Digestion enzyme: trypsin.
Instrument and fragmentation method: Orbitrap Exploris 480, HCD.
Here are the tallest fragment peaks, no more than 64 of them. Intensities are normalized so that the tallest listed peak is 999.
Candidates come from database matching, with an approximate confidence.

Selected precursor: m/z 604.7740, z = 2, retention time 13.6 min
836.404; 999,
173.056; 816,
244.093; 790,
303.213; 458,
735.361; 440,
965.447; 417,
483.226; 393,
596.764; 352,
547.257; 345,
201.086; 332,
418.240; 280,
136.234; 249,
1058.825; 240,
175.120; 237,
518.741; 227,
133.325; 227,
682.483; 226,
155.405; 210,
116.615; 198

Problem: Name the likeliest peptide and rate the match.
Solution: DGAETMWDRK
ID confidence: 0.99

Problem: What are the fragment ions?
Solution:
* 173.06 = b2
* 201.09 = internal AE
* 244.09 = b3
* 303.21 = y2
* 418.24 = y3
* 483.23 = y7²⁺
* 518.74 = y8²⁺
* 547.26 = y9²⁺
* 735.36 = y5
* 836.40 = y6
* 965.45 = y7

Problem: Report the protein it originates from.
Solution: Carbon monoxide dehydrogenase (cooS, A0A4P9CC47), residues 22 to 31.

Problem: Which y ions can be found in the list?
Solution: y2, y3, y5, y6, y7, y8 and y9.

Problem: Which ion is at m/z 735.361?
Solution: Ion: y5. m/z: 735.361. Corresponds to the last 5 residues (MWDRK), charge 1+.

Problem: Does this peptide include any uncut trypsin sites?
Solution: Yes, 1: after R9.